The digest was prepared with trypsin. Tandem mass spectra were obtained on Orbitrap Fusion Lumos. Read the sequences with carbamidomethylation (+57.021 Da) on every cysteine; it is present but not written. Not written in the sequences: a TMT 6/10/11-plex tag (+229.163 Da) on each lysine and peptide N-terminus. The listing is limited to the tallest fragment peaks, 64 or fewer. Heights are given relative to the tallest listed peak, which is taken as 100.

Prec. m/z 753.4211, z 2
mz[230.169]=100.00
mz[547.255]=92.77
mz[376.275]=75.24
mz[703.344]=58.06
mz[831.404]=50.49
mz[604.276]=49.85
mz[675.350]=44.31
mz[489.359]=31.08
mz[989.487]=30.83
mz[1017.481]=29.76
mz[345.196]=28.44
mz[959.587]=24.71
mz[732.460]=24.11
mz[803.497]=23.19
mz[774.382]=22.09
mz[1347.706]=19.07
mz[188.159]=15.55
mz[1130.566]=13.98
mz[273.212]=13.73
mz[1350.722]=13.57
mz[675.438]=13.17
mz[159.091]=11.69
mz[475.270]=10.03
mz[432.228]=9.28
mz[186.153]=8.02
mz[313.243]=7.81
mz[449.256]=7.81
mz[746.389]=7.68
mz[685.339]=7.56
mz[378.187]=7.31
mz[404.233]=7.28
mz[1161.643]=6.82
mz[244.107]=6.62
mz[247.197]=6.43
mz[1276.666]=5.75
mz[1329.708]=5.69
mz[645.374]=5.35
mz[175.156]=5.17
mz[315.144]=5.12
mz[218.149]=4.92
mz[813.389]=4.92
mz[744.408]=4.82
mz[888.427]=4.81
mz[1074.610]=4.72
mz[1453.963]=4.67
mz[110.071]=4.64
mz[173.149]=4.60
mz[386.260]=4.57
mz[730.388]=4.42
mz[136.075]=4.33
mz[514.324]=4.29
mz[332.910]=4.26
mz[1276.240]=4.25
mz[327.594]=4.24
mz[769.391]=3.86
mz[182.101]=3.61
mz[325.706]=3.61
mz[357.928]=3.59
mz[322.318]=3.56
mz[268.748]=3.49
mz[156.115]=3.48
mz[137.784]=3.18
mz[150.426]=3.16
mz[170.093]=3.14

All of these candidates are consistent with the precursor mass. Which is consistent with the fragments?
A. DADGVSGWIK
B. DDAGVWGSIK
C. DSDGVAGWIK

(C)
Ion matches (b and y): 10 for A, 6 for B and 17 for C.

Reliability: firm
Peak labels: 159.091 is immonium W, 230.169 is cleaved tag, 244.107 is internal-GW, 315.144 is internal-AGW, 345.196 is b1, 376.275 is y1, 404.233 is a2, 432.228 is b2, 489.359 is y2, 547.255 is b3, 604.276 is b4, 675.350 is a5, 675.438 is y3, 685.339 is b5-H2O, 703.344 is b5, 732.460 is y4, 744.408 is prec-H2O++, 746.389 is a6, 774.382 is b6, 803.497 is y5, 813.389 is b7-H2O, 831.404 is b7, 959.587 is y7, 989.487 is a8, 1017.481 is b8, 1074.610 is y8, 1130.566 is b9, 1161.643 is y9